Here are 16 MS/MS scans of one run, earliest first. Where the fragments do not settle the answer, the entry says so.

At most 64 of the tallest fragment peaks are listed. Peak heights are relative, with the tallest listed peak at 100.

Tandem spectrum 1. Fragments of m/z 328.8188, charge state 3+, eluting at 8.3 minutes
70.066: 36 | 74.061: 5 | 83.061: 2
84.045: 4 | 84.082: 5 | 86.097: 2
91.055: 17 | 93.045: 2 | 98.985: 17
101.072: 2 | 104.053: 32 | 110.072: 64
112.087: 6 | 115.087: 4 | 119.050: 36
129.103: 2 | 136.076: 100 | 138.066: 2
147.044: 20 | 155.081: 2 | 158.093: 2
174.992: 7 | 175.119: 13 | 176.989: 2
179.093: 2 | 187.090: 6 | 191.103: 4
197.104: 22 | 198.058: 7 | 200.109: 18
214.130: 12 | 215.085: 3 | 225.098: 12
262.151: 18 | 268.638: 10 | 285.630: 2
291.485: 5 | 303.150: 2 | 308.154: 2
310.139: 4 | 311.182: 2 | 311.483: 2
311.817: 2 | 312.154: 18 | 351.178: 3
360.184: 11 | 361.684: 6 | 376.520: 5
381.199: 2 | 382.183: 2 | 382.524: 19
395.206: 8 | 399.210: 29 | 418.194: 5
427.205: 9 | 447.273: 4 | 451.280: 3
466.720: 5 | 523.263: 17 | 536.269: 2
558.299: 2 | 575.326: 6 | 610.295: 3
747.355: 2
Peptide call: MMM(+15.99)QSGRK, probable, 90%
Mods: oxidation on M3
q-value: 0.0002
Peak assignments: 74.06 -> y1(2+) | 84.05 -> imm. Q-17 | 84.08 -> imm. K-17 | 101.07 -> imm. Q | 104.05 -> imm. M | 112.09 -> imm. R-17 | 129.10 -> y1-18 | 361.68 -> y6(2+) | 395.21 -> y7-64(2+) | 427.21 -> y7(2+) | 558.30 -> y5-17 | 575.33 -> y5

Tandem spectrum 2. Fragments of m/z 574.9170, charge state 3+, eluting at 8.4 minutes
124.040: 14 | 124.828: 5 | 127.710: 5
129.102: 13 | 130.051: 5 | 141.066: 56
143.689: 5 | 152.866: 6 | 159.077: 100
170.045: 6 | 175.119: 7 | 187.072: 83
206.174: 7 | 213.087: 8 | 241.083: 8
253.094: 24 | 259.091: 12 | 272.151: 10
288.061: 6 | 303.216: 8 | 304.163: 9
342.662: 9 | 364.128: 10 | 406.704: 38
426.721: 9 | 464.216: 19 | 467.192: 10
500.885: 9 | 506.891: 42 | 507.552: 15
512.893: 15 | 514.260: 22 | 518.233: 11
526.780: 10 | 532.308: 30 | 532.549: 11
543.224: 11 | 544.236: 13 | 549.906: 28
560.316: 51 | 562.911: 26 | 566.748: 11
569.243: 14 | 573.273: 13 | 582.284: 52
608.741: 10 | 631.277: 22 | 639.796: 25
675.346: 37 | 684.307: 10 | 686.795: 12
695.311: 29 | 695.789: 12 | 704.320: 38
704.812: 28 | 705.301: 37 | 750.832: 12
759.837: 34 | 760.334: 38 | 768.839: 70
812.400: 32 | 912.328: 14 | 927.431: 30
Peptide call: GEEEDHVDHDQERK, confident, 99%
Mods: none
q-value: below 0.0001
Peak assignments: 129.10 -> y1-18 | 159.08 -> a2 | 187.07 -> b2 | 241.08 -> EE-18 internal | 253.09 -> DH internal | 259.09 -> EE internal | 272.15 -> y4-17(2+) | 303.22 -> y2 | 406.70 -> y6(2+) | 464.22 -> y7(2+) | 467.19 -> DHVD internal | 512.89 -> y12(3+) | 560.32 -> y4 | 569.24 -> precursor-17(3+) | 573.27 -> y9-18(2+) | 582.28 -> y9(2+) | 631.28 -> y10-17(2+) | 639.80 -> y10(2+) | 675.35 -> y5 | 695.31 -> y11-18(2+) | 704.32 -> y11(2+) | 759.84 -> y12-18(2+) | 760.33 -> y12-17(2+) | 768.84 -> y12(2+) | 812.40 -> y6 | 927.43 -> y7

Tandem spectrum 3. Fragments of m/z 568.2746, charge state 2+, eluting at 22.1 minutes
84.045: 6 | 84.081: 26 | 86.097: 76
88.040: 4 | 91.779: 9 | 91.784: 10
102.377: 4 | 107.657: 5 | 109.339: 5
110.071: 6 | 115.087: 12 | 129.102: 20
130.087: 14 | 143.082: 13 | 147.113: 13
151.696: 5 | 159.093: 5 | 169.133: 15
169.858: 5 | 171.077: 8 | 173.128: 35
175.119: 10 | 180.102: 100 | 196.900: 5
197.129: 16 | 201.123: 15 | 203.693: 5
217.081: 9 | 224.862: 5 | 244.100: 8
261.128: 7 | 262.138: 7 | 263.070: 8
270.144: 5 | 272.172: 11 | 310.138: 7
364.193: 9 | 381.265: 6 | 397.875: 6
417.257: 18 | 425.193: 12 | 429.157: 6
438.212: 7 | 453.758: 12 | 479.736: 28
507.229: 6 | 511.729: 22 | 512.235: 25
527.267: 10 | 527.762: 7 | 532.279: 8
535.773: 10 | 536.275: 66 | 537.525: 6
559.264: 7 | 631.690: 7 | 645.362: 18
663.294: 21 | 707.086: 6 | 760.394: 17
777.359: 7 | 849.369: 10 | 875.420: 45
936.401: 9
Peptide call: LM(+15.99)DDLDRNK, confident, 99%
Mods: oxidation on M2
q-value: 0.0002
Peak assignments: 84.08 -> imm. K-17 | 86.10 -> imm. L/I | 88.04 -> imm. D | 129.10 -> y1-18 | 130.09 -> y1-17 | 147.11 -> y1 | 197.13 -> b2-64 | 261.13 -> b2 | 417.26 -> y3 | 438.21 -> y7(2+) | 511.73 -> y8(2+) | 512.24 -> y8(2+) iso1 | 532.28 -> y4 | 536.28 -> precursor-64(2+) | 559.26 -> precursor-18(2+) | 645.36 -> y5 | 760.39 -> y6 | 875.42 -> y7

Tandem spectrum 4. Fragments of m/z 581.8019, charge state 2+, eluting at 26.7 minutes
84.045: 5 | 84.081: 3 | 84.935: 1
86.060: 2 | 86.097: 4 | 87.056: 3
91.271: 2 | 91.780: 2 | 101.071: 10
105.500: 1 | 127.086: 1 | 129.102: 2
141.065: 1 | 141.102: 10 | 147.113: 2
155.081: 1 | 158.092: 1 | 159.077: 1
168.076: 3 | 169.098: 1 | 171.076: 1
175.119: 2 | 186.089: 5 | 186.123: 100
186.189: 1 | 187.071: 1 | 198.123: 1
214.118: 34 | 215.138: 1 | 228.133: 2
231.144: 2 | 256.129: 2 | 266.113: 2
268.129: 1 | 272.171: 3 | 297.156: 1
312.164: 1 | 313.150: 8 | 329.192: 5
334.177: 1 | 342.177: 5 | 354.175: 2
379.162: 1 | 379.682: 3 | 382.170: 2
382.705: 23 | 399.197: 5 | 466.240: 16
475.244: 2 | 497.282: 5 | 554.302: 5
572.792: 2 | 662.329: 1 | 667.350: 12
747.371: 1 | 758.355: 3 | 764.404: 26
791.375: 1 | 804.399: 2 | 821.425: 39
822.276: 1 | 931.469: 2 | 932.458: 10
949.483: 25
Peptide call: KGSATYRDHK, unlikely, 25%
Peak assignments: 84.08 -> imm. K-17 | 129.10 -> y1-18 | 141.07 -> SA-18 internal | 147.11 -> y1 | 159.08 -> SA internal | 169.10 -> b2-17 | 186.12 -> b2 | 214.12 -> b5-18(2+) | 256.13 -> b3-17 | 382.17 -> y3-17 | 382.71 -> b7(2+) | 399.20 -> y3 | 572.79 -> precursor-18(2+) | 747.37 -> b7-17 | 764.40 -> b7

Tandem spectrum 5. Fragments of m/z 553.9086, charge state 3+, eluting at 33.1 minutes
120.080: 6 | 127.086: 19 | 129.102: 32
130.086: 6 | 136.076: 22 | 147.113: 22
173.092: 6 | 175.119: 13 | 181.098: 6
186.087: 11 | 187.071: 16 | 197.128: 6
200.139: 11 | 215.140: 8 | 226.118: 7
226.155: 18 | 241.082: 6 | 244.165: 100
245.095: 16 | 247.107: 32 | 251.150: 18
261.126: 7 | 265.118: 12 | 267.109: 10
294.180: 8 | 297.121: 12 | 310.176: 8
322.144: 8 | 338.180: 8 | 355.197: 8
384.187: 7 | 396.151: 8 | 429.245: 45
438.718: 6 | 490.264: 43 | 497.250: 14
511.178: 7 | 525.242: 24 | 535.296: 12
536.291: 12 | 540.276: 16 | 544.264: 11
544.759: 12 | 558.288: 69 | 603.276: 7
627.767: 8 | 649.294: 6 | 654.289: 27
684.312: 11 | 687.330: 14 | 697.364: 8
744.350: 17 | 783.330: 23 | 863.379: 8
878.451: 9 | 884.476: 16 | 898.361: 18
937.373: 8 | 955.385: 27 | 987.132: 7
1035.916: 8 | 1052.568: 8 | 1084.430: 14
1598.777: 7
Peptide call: EYLHEEDGEEGQPK, confident, 99%
Mods: none
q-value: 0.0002
Peak assignments: 129.10 -> y1-18 | 130.09 -> y1-17 | 136.08 -> imm. Y | 147.11 -> y1 | 186.09 -> GQ internal | 187.07 -> GE internal | 226.12 -> QP internal | 226.16 -> y2-18 | 244.17 -> y2 | 251.15 -> LH internal | 265.12 -> a2 | 267.11 -> HE internal | 355.20 -> y3-17 | 396.15 -> HEE internal | 429.25 -> y4 | 511.18 -> HEED internal | 525.24 -> b4-18 | 540.28 -> y5-18 | 558.29 -> y5 | 627.77 -> y11(2+) | 654.29 -> b5-18 | 684.31 -> y12(2+) | 687.33 -> y6 | 744.35 -> y7 | 783.33 -> b6-18 | 898.36 -> b7-18 | 955.39 -> b8-18 | 1084.43 -> b9-18

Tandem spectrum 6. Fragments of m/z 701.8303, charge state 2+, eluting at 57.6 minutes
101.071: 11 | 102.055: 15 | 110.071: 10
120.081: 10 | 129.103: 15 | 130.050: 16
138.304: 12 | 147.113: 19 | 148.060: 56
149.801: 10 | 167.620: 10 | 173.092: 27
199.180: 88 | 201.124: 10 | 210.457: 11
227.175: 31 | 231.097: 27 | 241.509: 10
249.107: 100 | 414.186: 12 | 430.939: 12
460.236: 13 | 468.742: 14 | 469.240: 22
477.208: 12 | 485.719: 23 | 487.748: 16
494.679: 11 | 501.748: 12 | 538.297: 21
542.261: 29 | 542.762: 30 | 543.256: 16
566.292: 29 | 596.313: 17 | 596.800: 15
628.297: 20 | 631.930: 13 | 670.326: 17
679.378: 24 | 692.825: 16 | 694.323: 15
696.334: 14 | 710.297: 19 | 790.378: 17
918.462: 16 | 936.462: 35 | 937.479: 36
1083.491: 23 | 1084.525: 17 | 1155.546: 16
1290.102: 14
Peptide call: LLSDHIEQM(+15.99)ATE, confident, 99%
Mods: oxidation on M9
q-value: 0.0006
Peak assignments: 101.07 -> imm. Q | 102.06 -> imm. E | 110.07 -> imm. H | 130.05 -> y1-18 | 148.06 -> y1 | 173.09 -> AT internal | 199.18 -> a2 | 201.12 -> LS internal | 227.18 -> b2 | 231.10 -> y2-18 | 249.11 -> y2 | 460.24 -> b8-17(2+) | 468.74 -> b8(2+) | 538.30 -> a5 | 542.26 -> b9(2+) | 542.76 -> b9(2+) iso1 | 566.29 -> b5 | 628.30 -> b11(2+) | 679.38 -> b6 | 692.83 -> precursor-18(2+) | 918.46 -> b8-18 | 936.46 -> b8

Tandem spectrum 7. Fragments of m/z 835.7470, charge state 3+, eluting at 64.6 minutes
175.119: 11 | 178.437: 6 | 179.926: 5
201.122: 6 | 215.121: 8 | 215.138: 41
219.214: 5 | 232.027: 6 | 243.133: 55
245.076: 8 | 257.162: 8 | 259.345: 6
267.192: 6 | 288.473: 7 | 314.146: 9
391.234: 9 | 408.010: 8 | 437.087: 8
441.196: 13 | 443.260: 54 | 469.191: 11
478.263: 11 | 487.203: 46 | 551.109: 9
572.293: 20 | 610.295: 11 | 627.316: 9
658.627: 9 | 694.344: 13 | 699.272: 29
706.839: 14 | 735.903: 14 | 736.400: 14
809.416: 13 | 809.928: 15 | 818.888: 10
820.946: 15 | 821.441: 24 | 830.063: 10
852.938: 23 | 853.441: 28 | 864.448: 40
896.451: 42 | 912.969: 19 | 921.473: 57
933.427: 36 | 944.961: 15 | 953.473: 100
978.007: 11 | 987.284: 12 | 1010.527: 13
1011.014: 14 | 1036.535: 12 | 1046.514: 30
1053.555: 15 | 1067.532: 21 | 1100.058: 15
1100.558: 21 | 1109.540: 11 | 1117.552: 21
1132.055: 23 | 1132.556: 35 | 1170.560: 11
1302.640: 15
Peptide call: LEEDINSSM(+15.99)TNSTAASRPPVTLR, probable, 90%
Mods: oxidation on M9
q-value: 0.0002
Peak assignments: 175.12 -> y1 | 215.14 -> a2 | 243.13 -> b2 | 469.19 -> b4-18 | 487.20 -> b4 | 735.90 -> y14(2+) | 736.40 -> y14(2+) iso1 | 809.42 -> y15(2+) | 830.06 -> precursor-17(3+) | 852.94 -> y16(2+) | 853.44 -> y16(2+) iso1 | 864.45 -> y17-64(2+) | 896.45 -> y17(2+) | 921.47 -> y18-64(2+) | 944.96 -> y18-17(2+) | 953.47 -> y18(2+) | 1067.53 -> y20(2+) | 1100.06 -> y21-64(2+) | 1100.56 -> y21-64(2+) iso1 | 1132.06 -> y21(2+) | 1132.56 -> y21(2+) iso1

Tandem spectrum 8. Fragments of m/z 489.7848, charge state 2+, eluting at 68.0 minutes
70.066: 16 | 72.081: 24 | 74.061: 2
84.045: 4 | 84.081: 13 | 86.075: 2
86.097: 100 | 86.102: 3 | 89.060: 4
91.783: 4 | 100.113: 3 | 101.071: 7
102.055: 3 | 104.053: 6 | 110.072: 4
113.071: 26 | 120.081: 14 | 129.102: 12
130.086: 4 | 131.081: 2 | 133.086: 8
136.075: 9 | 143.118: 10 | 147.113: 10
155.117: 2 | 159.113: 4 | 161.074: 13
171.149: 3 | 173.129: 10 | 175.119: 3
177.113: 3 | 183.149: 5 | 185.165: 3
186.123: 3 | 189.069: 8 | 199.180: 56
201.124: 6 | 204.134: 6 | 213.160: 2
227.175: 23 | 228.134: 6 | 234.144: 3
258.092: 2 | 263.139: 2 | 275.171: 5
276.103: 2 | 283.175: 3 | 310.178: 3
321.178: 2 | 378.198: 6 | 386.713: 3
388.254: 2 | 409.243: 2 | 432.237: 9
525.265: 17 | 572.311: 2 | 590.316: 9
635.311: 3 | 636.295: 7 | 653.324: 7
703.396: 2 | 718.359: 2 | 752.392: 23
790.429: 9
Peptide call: LIVQFGSSK, confident, 99%
Mods: none
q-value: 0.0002
Peak assignments: 72.08 -> imm. V | 84.05 -> imm. Q-17 | 84.08 -> imm. K-17 | 86.10 -> imm. L/I | 101.07 -> imm. Q | 120.08 -> imm. F | 129.10 -> y1-18 | 130.09 -> y1-17 | 147.11 -> y1 | 185.17 -> IV-28 internal | 199.18 -> a2 | 213.16 -> IV internal | 227.18 -> b2 | 228.13 -> VQ internal | 234.14 -> y2 | 263.14 -> y5(2+) | 321.18 -> y3 | 378.20 -> y4 | 525.27 -> y5 | 635.31 -> y6-18 | 636.30 -> y6-17 | 653.32 -> y6 | 752.39 -> y7

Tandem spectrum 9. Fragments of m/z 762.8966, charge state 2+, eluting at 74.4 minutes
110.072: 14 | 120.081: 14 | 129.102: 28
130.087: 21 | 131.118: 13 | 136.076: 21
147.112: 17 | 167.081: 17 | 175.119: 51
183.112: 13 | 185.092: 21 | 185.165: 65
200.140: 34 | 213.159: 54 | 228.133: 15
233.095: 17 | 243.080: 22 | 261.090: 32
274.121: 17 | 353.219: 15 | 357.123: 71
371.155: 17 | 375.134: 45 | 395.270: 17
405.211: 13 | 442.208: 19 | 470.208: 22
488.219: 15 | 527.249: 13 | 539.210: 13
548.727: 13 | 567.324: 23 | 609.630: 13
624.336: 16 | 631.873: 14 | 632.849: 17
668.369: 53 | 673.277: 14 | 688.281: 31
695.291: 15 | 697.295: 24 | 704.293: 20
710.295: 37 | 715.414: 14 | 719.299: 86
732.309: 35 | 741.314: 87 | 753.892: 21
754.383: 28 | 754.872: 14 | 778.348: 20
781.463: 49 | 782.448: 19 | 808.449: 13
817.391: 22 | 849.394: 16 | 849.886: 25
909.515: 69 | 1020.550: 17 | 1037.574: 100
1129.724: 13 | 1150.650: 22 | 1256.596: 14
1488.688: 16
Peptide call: EMNIQQLTTYRK, confident, 99%
Mods: none
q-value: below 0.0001
Peak assignments: 129.10 -> y1-18 | 130.09 -> y1-17 | 136.08 -> imm. Y | 147.11 -> y1 | 200.14 -> NI-28 internal | 228.13 -> NI internal | 233.10 -> a2 | 243.08 -> b2-18 | 261.09 -> b2 | 357.12 -> b3-18 | 375.13 -> b3 | 470.21 -> b4-18 | 488.22 -> b4 | 567.32 -> y4 | 624.34 -> y10-17(2+) | 632.85 -> y10(2+) | 668.37 -> y5 | 753.89 -> precursor-18(2+) | 754.38 -> precursor-17(2+) | 781.46 -> y6 | 909.52 -> y7 | 1020.55 -> y8-17 | 1037.57 -> y8 | 1150.65 -> y9

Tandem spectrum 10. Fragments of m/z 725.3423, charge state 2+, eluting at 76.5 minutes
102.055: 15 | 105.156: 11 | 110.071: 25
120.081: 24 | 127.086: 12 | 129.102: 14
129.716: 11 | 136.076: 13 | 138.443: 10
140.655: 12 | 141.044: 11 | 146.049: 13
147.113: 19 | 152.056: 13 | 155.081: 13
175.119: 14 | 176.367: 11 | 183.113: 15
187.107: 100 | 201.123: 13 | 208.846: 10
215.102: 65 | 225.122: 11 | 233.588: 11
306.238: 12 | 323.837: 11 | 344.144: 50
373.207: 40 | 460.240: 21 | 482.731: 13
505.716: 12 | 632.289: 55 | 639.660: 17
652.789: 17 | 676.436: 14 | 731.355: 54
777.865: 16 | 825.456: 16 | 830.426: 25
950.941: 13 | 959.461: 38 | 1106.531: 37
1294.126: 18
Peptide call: DVEFEVVGDSPEK, confident, 99%
Mods: none
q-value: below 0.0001
Peak assignments: 102.06 -> imm. E | 120.08 -> imm. F | 129.10 -> y1-18 | 147.11 -> y1 | 187.11 -> a2 | 215.10 -> b2 | 344.14 -> b3 | 373.21 -> y3 | 460.24 -> y4 | 632.29 -> y6 | 731.36 -> y7 | 830.43 -> y8 | 959.46 -> y9 | 1106.53 -> y10

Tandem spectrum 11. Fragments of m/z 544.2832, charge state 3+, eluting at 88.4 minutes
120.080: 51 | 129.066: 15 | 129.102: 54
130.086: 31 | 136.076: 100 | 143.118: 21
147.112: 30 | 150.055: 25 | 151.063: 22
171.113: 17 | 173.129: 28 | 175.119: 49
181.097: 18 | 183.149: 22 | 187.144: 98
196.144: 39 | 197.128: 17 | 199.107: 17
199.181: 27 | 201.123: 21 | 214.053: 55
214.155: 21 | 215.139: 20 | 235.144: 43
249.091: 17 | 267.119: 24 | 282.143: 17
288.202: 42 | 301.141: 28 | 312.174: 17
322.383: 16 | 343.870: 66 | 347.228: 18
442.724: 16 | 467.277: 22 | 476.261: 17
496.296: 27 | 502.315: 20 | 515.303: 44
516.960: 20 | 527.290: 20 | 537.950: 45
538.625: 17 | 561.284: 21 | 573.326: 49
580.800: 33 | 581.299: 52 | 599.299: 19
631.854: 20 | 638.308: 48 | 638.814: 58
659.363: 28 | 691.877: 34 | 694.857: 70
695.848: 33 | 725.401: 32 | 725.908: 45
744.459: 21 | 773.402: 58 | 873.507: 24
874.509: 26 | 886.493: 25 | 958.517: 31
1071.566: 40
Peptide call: TM(+15.99)PTINAINYALHR, confident, 99%
Mods: oxidation on M2
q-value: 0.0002
Peak assignments: 136.08 -> imm. Y | 175.12 -> y1 | 249.09 -> b2 | 282.14 -> b3-64 | 312.17 -> y2 | 496.30 -> y4 | 659.36 -> y5 | 691.88 -> y12(2+) | 773.40 -> y6 | 886.49 -> y7 | 1071.57 -> y9

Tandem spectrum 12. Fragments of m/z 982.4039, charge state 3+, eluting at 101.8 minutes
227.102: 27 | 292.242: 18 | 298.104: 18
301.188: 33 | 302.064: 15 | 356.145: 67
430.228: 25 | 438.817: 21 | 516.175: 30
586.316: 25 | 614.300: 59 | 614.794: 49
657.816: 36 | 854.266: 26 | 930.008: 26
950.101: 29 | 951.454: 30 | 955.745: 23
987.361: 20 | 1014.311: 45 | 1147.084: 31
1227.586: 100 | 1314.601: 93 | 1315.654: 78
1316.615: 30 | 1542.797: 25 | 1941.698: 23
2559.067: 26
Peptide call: EGEC(+57.02)C(+57.02)AFC(+57.02)PEEYVSPNSEDVGVEGPK, probable, 90%
Mods: carbamidomethylation on C4, carbamidomethylation on C5 and carbamidomethylation on C8
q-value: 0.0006
Peak assignments: 227.10 -> PE internal | 298.10 -> b3-18 | 301.19 -> y3 | 356.15 -> PEE internal | 430.23 -> y4 | 516.18 -> C(+57.02)PEE internal | 586.32 -> y6 | 614.30 -> y12(2+) | 657.82 -> y13(2+) | 854.27 -> b7 | 1014.31 -> b8 | 1227.59 -> y12 | 1314.60 -> y13

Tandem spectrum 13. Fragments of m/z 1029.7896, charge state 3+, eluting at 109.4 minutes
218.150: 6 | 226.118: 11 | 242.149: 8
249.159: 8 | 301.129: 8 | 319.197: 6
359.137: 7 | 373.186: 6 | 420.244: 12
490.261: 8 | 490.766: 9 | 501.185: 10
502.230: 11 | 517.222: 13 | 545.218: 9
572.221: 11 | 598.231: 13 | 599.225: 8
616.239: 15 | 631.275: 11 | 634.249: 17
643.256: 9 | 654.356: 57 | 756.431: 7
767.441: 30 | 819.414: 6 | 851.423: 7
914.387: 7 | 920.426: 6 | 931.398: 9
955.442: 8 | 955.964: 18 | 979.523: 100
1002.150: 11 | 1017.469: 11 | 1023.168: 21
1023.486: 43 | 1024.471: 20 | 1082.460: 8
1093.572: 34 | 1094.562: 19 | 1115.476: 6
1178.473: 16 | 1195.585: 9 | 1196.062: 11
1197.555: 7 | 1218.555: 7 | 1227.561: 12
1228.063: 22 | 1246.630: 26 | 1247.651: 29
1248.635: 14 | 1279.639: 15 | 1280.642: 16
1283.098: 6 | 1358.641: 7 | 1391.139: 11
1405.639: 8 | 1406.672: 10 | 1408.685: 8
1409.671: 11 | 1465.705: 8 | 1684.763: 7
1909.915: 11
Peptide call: STSGPGM(+15.99)PM(+15.99)NWPQFEEWNPDLPHTTAK, probable, 90%
Mods: oxidation on M7 and oxidation on M9
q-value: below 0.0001
Peak assignments: 218.15 -> y2 | 319.20 -> y3 | 359.14 -> PM(+15.99)N internal | 373.19 -> PQF internal | 420.24 -> y4 | 490.26 -> y9(2+) | 490.77 -> y9(2+) iso1 | 502.23 -> PQFE internal | 545.22 -> PM(+15.99)NW internal | 616.24 -> b7-18 | 631.28 -> PQFEE internal | 634.25 -> b7 | 654.36 -> y6 | 767.44 -> y7 | 979.52 -> y9 | 1093.57 -> y10 | 1178.47 -> b11 | 1218.56 -> y20-18(2+) | 1227.56 -> y20(2+) | 1228.06 -> y20(2+) iso1 | 1279.64 -> y11 | 1280.64 -> y11 iso1 | 1408.69 -> y12 | 1909.92 -> y16

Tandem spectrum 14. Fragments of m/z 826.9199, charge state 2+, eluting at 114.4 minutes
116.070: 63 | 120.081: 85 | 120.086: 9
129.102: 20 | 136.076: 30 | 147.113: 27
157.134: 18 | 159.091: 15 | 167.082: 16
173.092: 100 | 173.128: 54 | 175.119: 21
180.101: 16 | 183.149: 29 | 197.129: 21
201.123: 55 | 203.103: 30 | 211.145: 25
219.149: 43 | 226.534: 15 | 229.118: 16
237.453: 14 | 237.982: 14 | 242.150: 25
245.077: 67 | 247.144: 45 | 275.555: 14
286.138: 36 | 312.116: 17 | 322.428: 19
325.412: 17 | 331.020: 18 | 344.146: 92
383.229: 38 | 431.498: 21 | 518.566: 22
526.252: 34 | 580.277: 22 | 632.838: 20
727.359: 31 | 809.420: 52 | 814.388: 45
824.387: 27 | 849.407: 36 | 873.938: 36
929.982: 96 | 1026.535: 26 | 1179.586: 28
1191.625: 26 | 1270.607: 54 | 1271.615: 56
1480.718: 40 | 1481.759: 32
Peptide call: EDVLSFIQSHNPLGP, probable, 90%
Mods: none
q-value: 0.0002
Peak assignments: 116.07 -> y1 | 120.08 -> imm. F | 173.09 -> y2 | 245.08 -> b2 | 344.15 -> b3 | 383.23 -> y4 | 526.25 -> b5-18 | 1179.59 -> y11-17 | 1270.61 -> b11 | 1271.62 -> b11 iso1

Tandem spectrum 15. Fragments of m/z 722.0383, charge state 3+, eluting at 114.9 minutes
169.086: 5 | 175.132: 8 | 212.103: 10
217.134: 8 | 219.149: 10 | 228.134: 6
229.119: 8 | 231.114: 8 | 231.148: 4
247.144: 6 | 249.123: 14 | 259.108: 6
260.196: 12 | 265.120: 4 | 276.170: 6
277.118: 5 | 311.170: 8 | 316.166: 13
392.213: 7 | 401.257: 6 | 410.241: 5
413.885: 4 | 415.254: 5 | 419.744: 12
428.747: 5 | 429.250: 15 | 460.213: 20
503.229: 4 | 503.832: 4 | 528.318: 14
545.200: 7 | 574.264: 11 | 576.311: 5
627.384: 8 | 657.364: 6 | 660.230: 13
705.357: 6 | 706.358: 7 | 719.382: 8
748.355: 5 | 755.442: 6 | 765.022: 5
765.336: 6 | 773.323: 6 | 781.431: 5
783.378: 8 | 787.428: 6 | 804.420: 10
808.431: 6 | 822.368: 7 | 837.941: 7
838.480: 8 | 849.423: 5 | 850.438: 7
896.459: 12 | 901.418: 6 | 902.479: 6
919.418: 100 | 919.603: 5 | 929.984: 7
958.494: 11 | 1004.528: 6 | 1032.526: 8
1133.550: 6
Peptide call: EFPFALVVQTLPGTC(+57.02)EDLK, probable, 90%
Mods: carbamidomethylation on C15
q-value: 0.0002
Peak assignments: 249.12 -> a2 | 259.11 -> b2-18 | 260.20 -> y2 | 277.12 -> b2 | 316.17 -> PFA internal | 429.25 -> PFAL internal | 460.21 -> y8(2+) | 503.23 -> b4-18 | 528.32 -> PFALV internal | 545.20 -> PGTC(+57.02)E internal | 574.26 -> b5-18 | 627.38 -> PFALVV internal | 660.23 -> PGTC(+57.02)ED internal | 705.36 -> b6 | 765.34 -> y6 | 804.42 -> b7 | 822.37 -> y7 | 919.42 -> y8 | 1133.55 -> y10

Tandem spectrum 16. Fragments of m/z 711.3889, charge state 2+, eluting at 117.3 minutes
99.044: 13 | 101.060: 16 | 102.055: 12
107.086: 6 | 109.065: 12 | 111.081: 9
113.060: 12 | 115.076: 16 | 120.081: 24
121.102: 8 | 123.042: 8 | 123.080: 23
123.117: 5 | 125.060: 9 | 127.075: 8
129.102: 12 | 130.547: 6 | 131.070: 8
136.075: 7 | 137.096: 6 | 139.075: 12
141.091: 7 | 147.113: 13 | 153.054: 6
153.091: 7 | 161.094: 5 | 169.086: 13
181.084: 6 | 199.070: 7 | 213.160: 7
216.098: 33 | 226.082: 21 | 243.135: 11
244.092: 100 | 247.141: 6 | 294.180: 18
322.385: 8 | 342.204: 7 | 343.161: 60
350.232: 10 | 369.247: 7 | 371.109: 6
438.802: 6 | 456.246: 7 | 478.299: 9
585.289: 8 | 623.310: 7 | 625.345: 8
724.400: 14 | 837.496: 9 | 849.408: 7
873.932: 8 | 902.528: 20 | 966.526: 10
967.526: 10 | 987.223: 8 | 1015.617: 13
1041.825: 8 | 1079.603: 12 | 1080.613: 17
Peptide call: NEVLEIVM(+15.99)AIFK, confident, 99%
Mods: oxidation on M8
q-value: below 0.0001
Peak assignments: 102.06 -> imm. E | 120.08 -> imm. F | 129.10 -> y1-18 | 147.11 -> y1 | 213.16 -> VL internal | 216.10 -> a2 | 226.08 -> b2-18 | 243.14 -> LE internal | 244.09 -> b2 | 294.18 -> y2 | 342.20 -> EVL internal | 343.16 -> b3 | 456.25 -> b4 | 478.30 -> y4 | 585.29 -> b5 | 625.35 -> y5 | 724.40 -> y6 | 837.50 -> y7 | 902.53 -> y8-64 | 966.53 -> y8 | 967.53 -> y8 iso1 | 1015.62 -> y9-64 | 1079.60 -> y9

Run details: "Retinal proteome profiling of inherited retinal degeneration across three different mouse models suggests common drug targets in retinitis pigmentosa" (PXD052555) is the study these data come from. Organism(s): Mus musculus. Frozen retinas ground in liquid nitrogen, lysed in SDC buffer, reduced with TCEP, alkylated with chloroacetamide, digested with Lys-C and trypsin, desalted on C18; label-free DDA LC-MS/MS on Q Exactive, MaxQuant/MaxLFQ quantification. The sample: material: retina; genotype: Pde6b rd10 homozygous; health: retinitis pigmentosa model; time: postnatal day 38; setting: dark rearing to postnatal day 28, then cyclic light rearing for 9 days; sex: female. Proteins were digested with trypsin. Data were collected with HCD fragmentation on Q Exactive.